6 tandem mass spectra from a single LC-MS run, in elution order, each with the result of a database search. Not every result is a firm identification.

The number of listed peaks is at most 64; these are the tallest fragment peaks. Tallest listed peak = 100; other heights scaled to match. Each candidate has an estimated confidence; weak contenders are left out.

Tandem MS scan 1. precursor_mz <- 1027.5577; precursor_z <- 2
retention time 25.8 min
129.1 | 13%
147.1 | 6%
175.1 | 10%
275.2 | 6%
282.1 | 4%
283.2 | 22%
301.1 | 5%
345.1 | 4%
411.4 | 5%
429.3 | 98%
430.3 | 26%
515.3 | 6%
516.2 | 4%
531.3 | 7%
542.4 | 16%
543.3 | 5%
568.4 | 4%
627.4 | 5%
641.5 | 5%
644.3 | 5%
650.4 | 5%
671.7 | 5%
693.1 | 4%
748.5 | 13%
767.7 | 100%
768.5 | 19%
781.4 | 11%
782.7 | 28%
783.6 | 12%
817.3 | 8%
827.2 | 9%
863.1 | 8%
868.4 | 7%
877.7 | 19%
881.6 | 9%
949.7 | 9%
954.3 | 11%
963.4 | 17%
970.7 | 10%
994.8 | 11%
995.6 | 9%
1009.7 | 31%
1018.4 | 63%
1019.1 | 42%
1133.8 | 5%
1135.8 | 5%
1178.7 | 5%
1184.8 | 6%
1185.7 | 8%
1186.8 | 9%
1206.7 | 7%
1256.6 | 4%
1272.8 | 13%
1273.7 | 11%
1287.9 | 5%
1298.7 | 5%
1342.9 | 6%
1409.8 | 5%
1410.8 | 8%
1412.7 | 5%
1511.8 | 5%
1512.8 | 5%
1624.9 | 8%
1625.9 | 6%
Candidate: ISVTNEHSESTLNVLPGKK as its M+1 isotope
Match confidence: 90%
Next best: none
PTMs: none
Molecular formula: C88H149N25O31
Backbone bonds with an ion: 12 of 18
Precursor neutral mass: 2053.101 Da (M+1 peak)
Order not fixed by the main ion series: S2-V3, S8-L12, P16-G17
Peak annotations:
129.1 | 13% "y(1)-H2O"
147.1 | 6% "y(1)"
175.1 | 10% "unassigned"
275.2 | 6% "y(2)"
282.1 | 4% "b(3)-H2O"
283.2 | 22% "b(3)-NH3"
301.1 | 5% "unassigned"
345.1 | 4% "unassigned"
411.4 | 5% "y(4)-H2O"
429.3 | 98% "y(4)"
430.3 | 26% "y(4) isotope"
515.3 | 6% "b(5)"
516.2 | 4% "unassigned"
531.3 | 7% "unassigned"
542.4 | 16% "y(5)"
543.3 | 5% "y(5) isotope"
568.4 | 4% "unassigned"
627.4 | 5% "b(6)-NH3"
641.5 | 5% "y(6)"
644.3 | 5% "b(6)"
650.4 | 5% "unassigned"
671.7 | 5% "unassigned"
693.1 | 4% "unassigned"
748.5 | 13% "unassigned"
767.7 | 100% "unassigned"
768.5 | 19% "unassigned"
781.4 | 11% "b(7)"
782.7 | 28% "unassigned"
783.6 | 12% "unassigned"
817.3 | 8% "unassigned"
827.2 | 9% "y(15)++"
863.1 | 8% "unassigned"
868.4 | 7% "unassigned"
877.7 | 19% "y(16)++"
881.6 | 9% "unassigned"
949.7 | 9% "unassigned"
954.3 | 11% "b(18)++"
963.4 | 17% "unassigned"
970.7 | 10% "y(18)++"
994.8 | 11% "unassigned"
995.6 | 9% "unassigned"
1009.7 | 31% "unassigned"
1018.4 | 63% "prec-H2O++"
1019.1 | 42% "unassigned"
1133.8 | 5% "unassigned"
1135.8 | 5% "unassigned"
1178.7 | 5% "unassigned"
1184.8 | 6% "unassigned"
1185.7 | 8% "y(11) or b(11)"
1186.8 | 9% "unassigned"
1206.7 | 7% "unassigned"
1256.6 | 4% "unassigned"
1272.8 | 13% "y(12)"
1273.7 | 11% "y(12) isotope"
1287.9 | 5% "unassigned"
1298.7 | 5% "b(12)"
1342.9 | 6% "unassigned"
1409.8 | 5% "y(13)"
1410.8 | 8% "unassigned"
1412.7 | 5% "b(13)"
1511.8 | 5% "b(14)"
1512.8 | 5% "b(14) isotope"
1624.9 | 8% "b(15)"
1625.9 | 6% "b(15) isotope"

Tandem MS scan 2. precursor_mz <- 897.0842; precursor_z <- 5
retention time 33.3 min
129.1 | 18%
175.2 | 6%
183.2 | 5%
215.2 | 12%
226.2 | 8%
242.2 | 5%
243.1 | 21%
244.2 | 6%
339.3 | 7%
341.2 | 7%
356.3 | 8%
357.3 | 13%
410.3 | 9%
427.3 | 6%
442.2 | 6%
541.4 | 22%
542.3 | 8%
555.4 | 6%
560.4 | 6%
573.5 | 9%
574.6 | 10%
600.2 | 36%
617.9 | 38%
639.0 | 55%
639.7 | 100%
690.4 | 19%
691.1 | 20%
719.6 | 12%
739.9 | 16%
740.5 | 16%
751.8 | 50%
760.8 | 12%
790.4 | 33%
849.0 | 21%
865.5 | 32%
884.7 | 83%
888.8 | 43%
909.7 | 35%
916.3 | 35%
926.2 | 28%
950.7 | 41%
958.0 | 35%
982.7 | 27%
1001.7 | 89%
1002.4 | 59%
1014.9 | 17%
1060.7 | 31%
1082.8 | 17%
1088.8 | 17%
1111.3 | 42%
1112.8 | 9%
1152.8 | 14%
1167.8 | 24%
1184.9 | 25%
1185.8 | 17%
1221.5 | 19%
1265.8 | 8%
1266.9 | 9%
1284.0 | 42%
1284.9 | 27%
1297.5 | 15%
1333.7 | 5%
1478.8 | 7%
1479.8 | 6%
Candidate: no reliable match
Precursor neutral mass: 4480.385 Da

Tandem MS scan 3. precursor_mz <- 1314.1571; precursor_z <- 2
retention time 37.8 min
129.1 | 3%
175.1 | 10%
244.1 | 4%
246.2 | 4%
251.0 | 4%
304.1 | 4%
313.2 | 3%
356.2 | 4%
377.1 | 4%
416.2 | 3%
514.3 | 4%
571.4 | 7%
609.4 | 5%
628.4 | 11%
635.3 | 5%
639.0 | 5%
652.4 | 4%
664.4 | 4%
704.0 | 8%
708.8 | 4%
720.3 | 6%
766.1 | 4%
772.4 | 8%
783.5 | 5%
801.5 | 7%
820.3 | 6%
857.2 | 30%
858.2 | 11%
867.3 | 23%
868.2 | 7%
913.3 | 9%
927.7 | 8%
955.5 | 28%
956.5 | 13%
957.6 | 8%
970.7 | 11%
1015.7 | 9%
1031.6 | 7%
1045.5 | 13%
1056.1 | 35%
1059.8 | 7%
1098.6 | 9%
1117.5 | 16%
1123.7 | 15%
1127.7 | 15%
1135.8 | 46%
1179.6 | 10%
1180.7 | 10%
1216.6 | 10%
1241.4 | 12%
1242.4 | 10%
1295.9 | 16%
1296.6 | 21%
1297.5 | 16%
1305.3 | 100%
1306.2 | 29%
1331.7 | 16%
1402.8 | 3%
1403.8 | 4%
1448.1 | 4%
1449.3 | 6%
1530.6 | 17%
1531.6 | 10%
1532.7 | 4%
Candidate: QRVEDFNRHLDTLTEHYDIPK as its M+1 isotope
Match confidence: 70%
Next best: none
Precursor neutral mass: 2626.300 Da (M+1 peak)
Peak annotations:
129.1 | 3% "y(1)-H2O"
175.1 | 10% "unassigned"
244.1 | 4% "y(2)"
246.2 | 4% "unassigned"
251.0 | 4% "unassigned"
304.1 | 4% "unassigned"
313.2 | 3% "unassigned"
356.2 | 4% "a(3)"
377.1 | 4% "unassigned"
416.2 | 3% "unassigned"
514.3 | 4% "unassigned"
571.4 | 7% "unassigned"
609.4 | 5% "unassigned"
628.4 | 11% "b(5)"
635.3 | 5% "y(5)"
639.0 | 5% "unassigned"
652.4 | 4% "unassigned"
664.4 | 4% "unassigned"
704.0 | 8% "unassigned"
708.8 | 4% "unassigned"
720.3 | 6% "unassigned"
766.1 | 4% "unassigned"
772.4 | 8% "y(6)"
783.5 | 5% "unassigned"
801.5 | 7% "unassigned"
820.3 | 6% "unassigned"
857.2 | 30% "unassigned"
858.2 | 11% "unassigned"
867.3 | 23% "unassigned"
868.2 | 7% "unassigned"
913.3 | 9% "unassigned"
927.7 | 8% "unassigned"
955.5 | 28% "unassigned"
956.5 | 13% "unassigned"
957.6 | 8% "unassigned"
970.7 | 11% "unassigned"
1015.7 | 9% "unassigned"
1031.6 | 7% "unassigned"
1045.5 | 13% "b(8)"
1056.1 | 35% "unassigned"
1059.8 | 7% "unassigned"
1098.6 | 9% "y(9)-NH3"
1117.5 | 16% "unassigned"
1123.7 | 15% "unassigned"
1127.7 | 15% "unassigned"
1135.8 | 46% "b(18)++"
1179.6 | 10% "unassigned"
1180.7 | 10% "unassigned"
1216.6 | 10% "y(10)"
1241.4 | 12% "unassigned"
1242.4 | 10% "unassigned"
1295.9 | 16% "unassigned"
1296.6 | 21% "unassigned"
1297.5 | 16% "unassigned"
1305.3 | 100% "unassigned"
1306.2 | 29% "unassigned"
1331.7 | 16% "y(11)"
1402.8 | 3% "unassigned"
1403.8 | 4% "unassigned"
1448.1 | 4% "unassigned"
1449.3 | 6% "unassigned"
1530.6 | 17% "unassigned"
1531.6 | 10% "unassigned"
1532.7 | 4% "unassigned"

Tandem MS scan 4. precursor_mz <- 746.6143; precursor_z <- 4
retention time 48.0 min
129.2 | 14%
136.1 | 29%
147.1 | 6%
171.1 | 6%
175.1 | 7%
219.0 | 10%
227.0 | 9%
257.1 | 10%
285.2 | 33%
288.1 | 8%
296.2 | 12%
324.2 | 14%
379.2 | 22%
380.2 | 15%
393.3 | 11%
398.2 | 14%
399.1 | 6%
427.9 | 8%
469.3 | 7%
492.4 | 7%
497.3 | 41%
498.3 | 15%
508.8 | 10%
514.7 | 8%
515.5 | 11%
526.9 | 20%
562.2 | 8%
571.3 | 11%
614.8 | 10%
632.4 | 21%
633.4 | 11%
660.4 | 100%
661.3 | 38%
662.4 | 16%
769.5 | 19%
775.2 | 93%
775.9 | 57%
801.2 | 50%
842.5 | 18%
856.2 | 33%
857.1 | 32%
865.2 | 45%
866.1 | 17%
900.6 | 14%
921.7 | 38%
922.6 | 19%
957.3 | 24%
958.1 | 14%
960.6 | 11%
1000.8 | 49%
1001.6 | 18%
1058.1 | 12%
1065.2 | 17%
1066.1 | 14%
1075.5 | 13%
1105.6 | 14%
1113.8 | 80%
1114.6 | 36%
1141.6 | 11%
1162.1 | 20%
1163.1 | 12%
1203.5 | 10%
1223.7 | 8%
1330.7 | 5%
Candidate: HFIVYPPESAIQFSYKDEENGNRGGK as its M+1 isotope
Match confidence: 85%
Next best: none
PTMs: none
Molecular formula: C134H196N36O42
Backbone bonds with an ion: 15 of 25
Precursor neutral mass: 2982.428 Da (M+1 peak)
Order not fixed by the main ion series: H1-F2, F13-Y15, E18-G25
Peak annotations:
129.2 | 14% "y(1)-H2O"
136.1 | 29% "Imm-Y"
147.1 | 6% "y(1)"
171.1 | 6% "unassigned"
175.1 | 7% "unassigned"
219.0 | 10% "unassigned"
227.0 | 9% "unassigned"
257.1 | 10% "a(2)"
285.2 | 33% "b(2)"
288.1 | 8% "unassigned"
296.2 | 12% "unassigned"
324.2 | 14% "unassigned"
379.2 | 22% "b(6)++"
380.2 | 15% "unassigned"
393.3 | 11% "unassigned"
398.2 | 14% "b(3)"
399.1 | 6% "unassigned"
427.9 | 8% "b(7)++"
469.3 | 7% "a(4)"
492.4 | 7% "b(8)++"
497.3 | 41% "b(4)"
498.3 | 15% "b(4) isotope"
508.8 | 10% "unassigned"
514.7 | 8% "unassigned"
515.5 | 11% "unassigned"
526.9 | 20% "unassigned"
562.2 | 8% "unassigned"
571.3 | 11% "unassigned"
614.8 | 10% "y(16)+++"
632.4 | 21% "a(5) or y(17)-H2O+++"
633.4 | 11% "unassigned"
660.4 | 100% "b(5)"
661.3 | 38% "b(5) isotope"
662.4 | 16% "unassigned"
769.5 | 19% "unassigned"
775.2 | 93% "y(21)+++"
775.9 | 57% "unassigned"
801.2 | 50% "y(14)++"
842.5 | 18% "unassigned"
856.2 | 33% "unassigned"
857.1 | 32% "unassigned"
865.2 | 45% "y(15)++"
866.1 | 17% "unassigned"
900.6 | 14% "unassigned"
921.7 | 38% "y(16)++"
922.6 | 19% "unassigned"
957.3 | 24% "y(17)++"
958.1 | 14% "unassigned"
960.6 | 11% "y(9)"
1000.8 | 49% "y(18)++"
1001.6 | 18% "unassigned"
1058.1 | 12% "unassigned"
1065.2 | 17% "y(19)++"
1066.1 | 14% "unassigned"
1075.5 | 13% "y(10)"
1105.6 | 14% "unassigned"
1113.8 | 80% "y(20)++"
1114.6 | 36% "unassigned"
1141.6 | 11% "b(10)"
1162.1 | 20% "y(21)++"
1163.1 | 12% "unassigned"
1203.5 | 10% "y(11)"
1223.7 | 8% "unassigned"
1330.7 | 5% "unassigned"

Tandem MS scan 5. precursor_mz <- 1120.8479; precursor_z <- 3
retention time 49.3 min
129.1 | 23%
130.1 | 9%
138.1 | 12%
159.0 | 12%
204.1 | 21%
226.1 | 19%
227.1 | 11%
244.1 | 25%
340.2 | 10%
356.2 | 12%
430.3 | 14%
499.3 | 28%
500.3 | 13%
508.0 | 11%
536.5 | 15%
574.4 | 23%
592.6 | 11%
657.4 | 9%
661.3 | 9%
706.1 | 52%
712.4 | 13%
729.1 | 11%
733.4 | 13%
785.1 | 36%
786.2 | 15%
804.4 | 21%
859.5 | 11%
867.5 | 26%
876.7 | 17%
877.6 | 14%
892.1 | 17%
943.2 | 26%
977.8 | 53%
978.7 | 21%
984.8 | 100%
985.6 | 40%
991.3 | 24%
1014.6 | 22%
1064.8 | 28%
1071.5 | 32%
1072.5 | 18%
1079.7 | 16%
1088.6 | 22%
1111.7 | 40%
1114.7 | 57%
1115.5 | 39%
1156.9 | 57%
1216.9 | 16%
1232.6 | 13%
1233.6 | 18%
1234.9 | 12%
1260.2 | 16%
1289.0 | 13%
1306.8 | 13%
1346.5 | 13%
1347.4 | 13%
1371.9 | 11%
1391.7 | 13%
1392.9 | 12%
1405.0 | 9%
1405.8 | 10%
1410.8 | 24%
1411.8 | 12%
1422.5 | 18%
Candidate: DKWSTDQEDGSDQDLAGTPELGPQKSPSWGK as its M+1 isotope
Match confidence: 95%
Next best: none
PTMs: none
Molecular formula: C143H215N39O55
Backbone bonds with an ion: 15 of 30
Precursor neutral mass: 3359.522 Da (M+1 peak)
Order not fixed by the main ion series: D1-K2, Q7-D14, L15-A16, G17-T18, P23-K25, P27-W29, G30-K31
Peak annotations:
129.1 | 23% "y(1)-H2O"
130.1 | 9% "unassigned"
138.1 | 12% "unassigned"
159.0 | 12% "Imm-W"
204.1 | 21% "y(2)"
226.1 | 19% "b(2)-H2O"
227.1 | 11% "unassigned"
244.1 | 25% "b(2)"
340.2 | 10% "unassigned"
356.2 | 12% "unassigned"
430.3 | 14% "b(3)"
499.3 | 28% "b(4)-H2O"
500.3 | 13% "b(4)-H2O isotope"
508.0 | 11% "y(9)++"
536.5 | 15% "y(10)++"
574.4 | 23% "y(5)"
592.6 | 11% "unassigned"
657.4 | 9% "y(12)++"
661.3 | 9% "y(6)"
706.1 | 52% "y(13)++"
712.4 | 13% "unassigned"
729.1 | 11% "unassigned"
733.4 | 13% "b(6)"
785.1 | 36% "y(15)++"
786.2 | 15% "unassigned"
804.4 | 21% "b(14)++"
859.5 | 11% "unassigned"
867.5 | 26% "unassigned"
876.7 | 17% "y(25)+++ or y(17)++"
877.6 | 14% "unassigned"
892.1 | 17% "unassigned"
943.2 | 26% "unassigned"
977.8 | 53% "y(28)+++"
978.7 | 21% "unassigned"
984.8 | 100% "unassigned"
985.6 | 40% "unassigned"
991.3 | 24% "unassigned"
1014.6 | 22% "y(9)"
1064.8 | 28% "unassigned"
1071.5 | 32% "y(10)"
1072.5 | 18% "y(10) isotope"
1079.7 | 16% "b(20)-H2O++"
1088.6 | 22% "b(20)++"
1111.7 | 40% "unassigned"
1114.7 | 57% "prec-H2O+++"
1115.5 | 39% "unassigned"
1156.9 | 57% "unassigned"
1216.9 | 16% "unassigned"
1232.6 | 13% "unassigned"
1233.6 | 18% "unassigned"
1234.9 | 12% "unassigned"
1260.2 | 16% "unassigned"
1289.0 | 13% "unassigned"
1306.8 | 13% "unassigned"
1346.5 | 13% "b(12)-H2O"
1347.4 | 13% "b(12)-H2O isotope"
1371.9 | 11% "y(26)++"
1391.7 | 13% "unassigned"
1392.9 | 12% "unassigned"
1405.0 | 9% "unassigned"
1405.8 | 10% "unassigned"
1410.8 | 24% "y(13)"
1411.8 | 12% "y(13) isotope"
1422.5 | 18% "y(27)++"

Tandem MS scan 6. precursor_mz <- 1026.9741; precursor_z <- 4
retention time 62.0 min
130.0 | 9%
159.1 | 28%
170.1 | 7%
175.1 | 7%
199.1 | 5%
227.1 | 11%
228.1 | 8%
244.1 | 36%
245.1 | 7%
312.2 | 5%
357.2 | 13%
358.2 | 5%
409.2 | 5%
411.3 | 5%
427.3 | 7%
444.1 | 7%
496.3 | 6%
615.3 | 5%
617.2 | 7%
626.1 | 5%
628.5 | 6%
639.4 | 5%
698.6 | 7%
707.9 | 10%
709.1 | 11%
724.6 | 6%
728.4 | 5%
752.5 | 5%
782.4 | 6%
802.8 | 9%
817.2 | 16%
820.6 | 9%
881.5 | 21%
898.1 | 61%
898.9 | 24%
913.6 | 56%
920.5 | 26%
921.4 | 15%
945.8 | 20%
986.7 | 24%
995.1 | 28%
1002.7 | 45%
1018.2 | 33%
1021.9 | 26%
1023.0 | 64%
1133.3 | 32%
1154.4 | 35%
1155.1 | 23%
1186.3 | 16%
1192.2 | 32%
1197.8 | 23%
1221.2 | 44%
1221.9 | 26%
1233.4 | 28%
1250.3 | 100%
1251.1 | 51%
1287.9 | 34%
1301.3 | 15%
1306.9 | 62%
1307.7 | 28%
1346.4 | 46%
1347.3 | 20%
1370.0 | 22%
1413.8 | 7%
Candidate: WGLSSLSQNHSSEPEAENFNQESEGRNSGPWLSSSLR as its M+1 isotope
Match confidence: 75%
Next best: none
Precursor neutral mass: 4103.867 Da (M+1 peak)
Peak annotations:
130.0 | 9% "unassigned"
159.1 | 28% "Imm-W"
170.1 | 7% "unassigned"
175.1 | 7% "y(1)"
199.1 | 5% "unassigned"
227.1 | 11% "unassigned"
228.1 | 8% "unassigned"
244.1 | 36% "b(2)"
245.1 | 7% "unassigned"
312.2 | 5% "unassigned"
357.2 | 13% "b(3)"
358.2 | 5% "unassigned"
409.2 | 5% "unassigned"
411.3 | 5% "unassigned"
427.3 | 7% "unassigned"
444.1 | 7% "unassigned"
496.3 | 6% "unassigned"
615.3 | 5% "unassigned"
617.2 | 7% "unassigned"
626.1 | 5% "unassigned"
628.5 | 6% "unassigned"
639.4 | 5% "unassigned"
698.6 | 7% "unassigned"
707.9 | 10% "unassigned"
709.1 | 11% "y(13)++"
724.6 | 6% "unassigned"
728.4 | 5% "unassigned"
752.5 | 5% "unassigned"
782.4 | 6% "unassigned"
802.8 | 9% "unassigned"
817.2 | 16% "y(15)++"
820.6 | 9% "b(15)++"
881.5 | 21% "y(16)++"
898.1 | 61% "y(24)+++"
898.9 | 24% "unassigned"
913.6 | 56% "unassigned"
920.5 | 26% "b(17)++"
921.4 | 15% "unassigned"
945.8 | 20% "y(17)++ or y(8)"
986.7 | 24% "unassigned"
995.1 | 28% "unassigned"
1002.7 | 45% "y(18)++ or y(9)"
1018.2 | 33% "unassigned"
1021.9 | 26% "unassigned"
1023.0 | 64% "unassigned"
1133.3 | 32% "y(20)++"
1154.4 | 35% "y(31)+++"
1155.1 | 23% "unassigned"
1186.3 | 16% "unassigned"
1192.2 | 32% "y(32)+++"
1197.8 | 23% "y(21)++"
1221.2 | 44% "y(33)+++"
1221.9 | 26% "unassigned"
1233.4 | 28% "y(22)++"
1250.3 | 100% "y(34)+++"
1251.1 | 51% "unassigned"
1287.9 | 34% "y(35)+++"
1301.3 | 15% "unassigned"
1306.9 | 62% "y(36)+++"
1307.7 | 28% "unassigned"
1346.4 | 46% "y(24)++"
1347.3 | 20% "unassigned"
1370.0 | 22% "unassigned"
1413.8 | 7% "b(13)"

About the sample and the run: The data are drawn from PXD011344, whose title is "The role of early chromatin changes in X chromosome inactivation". The sample under study is from Mus musculus. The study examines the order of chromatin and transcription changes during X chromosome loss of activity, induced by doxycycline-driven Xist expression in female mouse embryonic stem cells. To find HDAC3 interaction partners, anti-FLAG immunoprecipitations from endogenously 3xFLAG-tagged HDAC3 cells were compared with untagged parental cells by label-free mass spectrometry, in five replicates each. Sample details: strain: TX1072 female embryonic stem cell line or derived clone; material: embryonic stem cell nuclear extract; extract: anti-FLAG immunoprecipitation, on-bead digest. The proteins were cleaved with trypsin. Run on Orbitrap Fusion, fragmented with HCD. MS2 resolution: low (0.5 m/z tolerance).